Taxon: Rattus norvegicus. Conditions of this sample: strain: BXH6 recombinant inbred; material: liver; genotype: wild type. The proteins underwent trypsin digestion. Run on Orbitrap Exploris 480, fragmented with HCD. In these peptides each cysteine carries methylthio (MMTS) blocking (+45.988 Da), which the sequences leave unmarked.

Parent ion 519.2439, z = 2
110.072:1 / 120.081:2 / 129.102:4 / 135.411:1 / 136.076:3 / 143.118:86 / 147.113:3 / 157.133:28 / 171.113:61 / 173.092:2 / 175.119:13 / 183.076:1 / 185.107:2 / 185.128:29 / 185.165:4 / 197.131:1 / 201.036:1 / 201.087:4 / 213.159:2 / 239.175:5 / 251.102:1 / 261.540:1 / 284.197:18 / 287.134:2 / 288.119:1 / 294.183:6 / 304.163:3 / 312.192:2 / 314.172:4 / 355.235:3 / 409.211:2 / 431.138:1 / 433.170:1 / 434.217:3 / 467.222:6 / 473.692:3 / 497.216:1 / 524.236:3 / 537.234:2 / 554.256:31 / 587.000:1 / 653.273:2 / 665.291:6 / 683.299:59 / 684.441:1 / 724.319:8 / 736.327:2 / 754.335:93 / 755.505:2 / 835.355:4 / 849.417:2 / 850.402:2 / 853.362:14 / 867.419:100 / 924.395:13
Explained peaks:
- y1 +K, 147.113
- y2 +F, 294.183
- y3 +D, 409.211
- y4 +D, 524.236
- y5 +E, 653.273
- y6 +A, 724.319
- y7 +E, 853.362
- y8 +A, 924.395
- b2 +LA, 185.128
- b3 +E, 314.172
- y1-H2O, 129.102
- y7-H2O, 835.355
- a2, 157.133
- immonium F, 120.081
Top hit: LAEAEDDFK
Match confidence: confident, 99%
Mods: none | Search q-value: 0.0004 | Organism: Rattus norvegicus | Order not fixed by the main ion series: none